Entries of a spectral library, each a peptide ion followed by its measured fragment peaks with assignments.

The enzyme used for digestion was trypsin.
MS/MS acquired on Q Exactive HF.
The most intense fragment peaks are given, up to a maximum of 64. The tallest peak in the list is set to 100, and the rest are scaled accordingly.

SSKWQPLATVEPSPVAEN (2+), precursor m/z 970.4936
pic 120.081 / 32; pic 126.054 / 15; pic 129.102 / 67; pic 130.086 / 15; pic 133.061 / 52 y1;
pic 136.076 / 15; pic 138.055 / 21; pic 157.097 / 18; pic 159.091 / 24 W immonium; pic 167.081 / 20;
pic 169.133 / 100; pic 173.092 / 34; pic 173.128 / 17; pic 183.148 / 16; pic 185.092 / 25;
pic 187.144 / 18; pic 197.128 / 76; pic 201.088 / 54; pic 201.123 / 21; pic 204.087 / 16;
pic 211.143 / 16; pic 213.086 / 13; pic 215.139 / 15; pic 218.454 / 18; pic 227.066 / 28;
pic 244.092 / 35 y2-H2O; pic 254.149 / 13; pic 256.167 / 18; pic 264.134 / 16 internal-PSP-H2O; pic 268.165 / 62 internal-PVA;
pic 282.144 / 20 internal-PSP; pic 282.179 / 18 internal-PLA; pic 303.166 / 15 b3; pic 315.142 / 33; pic 328.114 / 18;
pic 333.139 / 23 y3; pic 342.174 / 15; pic 353.218 / 18; pic 365.219 / 16; pic 381.215 / 48;
pic 383.229 / 18 internal-PLAT; pic 397.207 / 54 internal-PVAE; pic 414.202 / 14 y4-H2O; pic 443.240 / 14 internal-KWQ; pic 452.251 / 25 internal-PSPVA;
pic 464.248 / 26; pic 482.294 / 14 internal-PLATV; pic 489.241 / 25 b4; pic 492.243 / 35; pic 512.231 / 15 y5-NH3;
pic 529.260 / 92 y5; pic 563.282 / 14; pic 581.286 / 24 internal-PSPVAE; pic 584.346 / 15; pic 599.289 / 13 b5-H2O;
pic 600.282 / 15 b5-NH3; pic 611.335 / 31 internal-PLATVE; pic 616.291 / 14 y6; pic 617.301 / 43 b5; pic 713.340 / 52 y7;
pic 787.419 / 14; pic 827.424 / 17 b7; pic 898.471 / 27 b8; pic 1080.567 / 14 b10-H2O
Confidence in the match: 0.99

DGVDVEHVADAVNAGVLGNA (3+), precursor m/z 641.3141
pic 124.039 / 13; pic 127.050 / 19; pic 129.102 / 20; pic 130.049 / 16; pic 141.066 / 11;
pic 143.118 / 12; pic 147.076 / 25; pic 154.122 / 9; pic 158.092 / 11; pic 169.060 / 12;
pic 170.045 / 10; pic 171.112 / 15; pic 171.149 / 18; pic 172.072 / 21; pic 173.056 / 20 b2;
pic 186.087 / 48 y2-H2O; pic 187.071 / 24 y2-NH3; pic 198.087 / 23; pic 204.098 / 20 y2; pic 214.118 / 8;
pic 226.082 / 14; pic 226.118 / 11; pic 227.103 / 13; pic 228.134 / 12 internal-AGV; pic 243.108 / 36 y3-H2O;
pic 244.098 / 8; pic 244.129 / 100 a3; pic 261.117 / 8 y3; pic 267.109 / 9; pic 272.124 / 20 b3;
pic 285.155 / 21 internal-AVN; pic 286.139 / 18 internal-VAD; pic 302.807 / 8; pic 328.113 / 18; pic 329.181 / 8;
pic 342.176 / 18 internal-VNAG; pic 353.143 / 8; pic 356.189 / 9 y4-H2O; pic 357.174 / 10 y4-NH3; pic 366.176 / 12 internal-VEH;
pic 372.143 / 11; pic 374.206 / 8 y4; pic 387.151 / 15 b4; pic 413.205 / 9; pic 423.193 / 8;
pic 481.207 / 16 internal-DVEH; pic 534.218 / 8; pic 542.254 / 10; pic 580.270 / 13; pic 623.407 / 10;
pic 651.304 / 16; pic 722.350 / 9; pic 752.320 / 23 b7; pic 753.335 / 9; pic 766.332 / 21;
pic 837.371 / 20; pic 851.384 / 24 b8; pic 922.420 / 13 b9; pic 936.441 / 16; pic 1037.452 / 24 b10;
pic 1080.450 / 8; pic 1108.486 / 44 b11; pic 1207.559 / 19 b12; pic 1449.643 / 8 b15
Confidence in the match: 0.99

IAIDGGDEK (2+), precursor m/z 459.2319
pic 129.102 / 100 y1-H2O; pic 130.050 / 26; pic 130.086 / 25 y1-NH3; pic 136.077 / 21; pic 147.113 / 42 y1;
pic 157.134 / 78 a2; pic 157.977 / 22; pic 173.129 / 83; pic 175.119 / 60; pic 179.569 / 23;
pic 185.127 / 46 b2; pic 185.165 / 25; pic 201.124 / 28; pic 213.160 / 42; pic 218.439 / 44;
pic 230.078 / 25 internal-DGG; pic 246.149 / 25; pic 258.144 / 52 y2-H2O; pic 276.155 / 54 y2; pic 345.104 / 21 internal-DGGD;
pic 505.224 / 71 y5; pic 620.250 / 53 y6; pic 733.335 / 34 y7; pic 804.374 / 34 y8
Confidence in the match: 0.99

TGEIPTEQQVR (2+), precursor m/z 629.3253
pic 123.575 / 7; pic 126.055 / 8; pic 129.102 / 46; pic 130.336 / 7; pic 131.081 / 9 a2;
pic 136.075 / 14; pic 138.055 / 9; pic 159.076 / 54 b2; pic 171.114 / 9; pic 172.072 / 21;
pic 175.071 / 8; pic 175.119 / 36 y1; pic 187.072 / 7 internal-GE; pic 216.140 / 23; pic 226.119 / 16;
pic 229.093 / 31; pic 243.134 / 10 internal-EI; pic 260.123 / 8 a3; pic 282.154 / 9; pic 283.140 / 20;
pic 288.118 / 66 b3; pic 302.843 / 14; pic 388.226 / 8; pic 407.080 / 8; pic 434.075 / 7;
pic 456.203 / 7; pic 459.270 / 10; pic 530.301 / 13 y4; pic 758.424 / 20; pic 760.396 / 17 y6;
pic 857.447 / 100 y7; pic 929.484 / 36; pic 1226.658 / 8
Confidence in the match: 0.99

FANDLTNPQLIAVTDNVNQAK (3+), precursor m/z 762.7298
pic 120.081 / 92 F immonium; pic 129.102 / 28 y1-H2O; pic 136.075 / 26; pic 139.148 / 18; pic 143.117 / 14;
pic 147.112 / 9 y1; pic 153.164 / 14; pic 157.134 / 8; pic 166.086 / 29; pic 169.133 / 10;
pic 170.117 / 8; pic 172.133 / 8; pic 173.130 / 8; pic 186.087 / 14; pic 186.124 / 10;
pic 191.118 / 15 a2; pic 197.128 / 10; pic 199.180 / 11; pic 201.123 / 19 y2-NH3; pic 203.803 / 10;
pic 207.105 / 11; pic 209.226 / 100; pic 215.137 / 8; pic 216.098 / 8; pic 217.132 / 9;
pic 218.152 / 9 y2; pic 218.276 / 9; pic 219.113 / 15 b2; pic 226.118 / 62; pic 230.077 / 18;
pic 243.108 / 9; pic 277.119 / 18; pic 291.198 / 24; pic 302.793 / 11; pic 307.237 / 8;
pic 311.136 / 10; pic 328.199 / 11 y3-H2O; pic 329.182 / 14 y3-NH3; pic 339.204 / 20 internal-PQL; pic 373.169 / 13;
pic 390.199 / 39; pic 395.151 / 12; pic 426.201 / 10; pic 430.189 / 11 internal-VTDN; pic 443.224 / 12 y4-NH3;
pic 448.177 / 11 b4; pic 452.287 / 10 internal-PQLI; pic 460.249 / 35 y4; pic 533.262 / 12; pic 547.196 / 9;
pic 644.299 / 12 b6-H2O; pic 673.359 / 21 y6; pic 741.317 / 9; pic 758.342 / 10 b7-H2O; pic 759.331 / 16 b7-NH3;
pic 776.346 / 9 b7; pic 788.391 / 19 y7; pic 842.399 / 9; pic 889.433 / 34 y8; pic 988.494 / 23 y9;
pic 1001.463 / 16 b9; pic 1059.531 / 26 y10; pic 1060.519 / 12; pic 1098.509 / 9
Confidence in the match: 0.99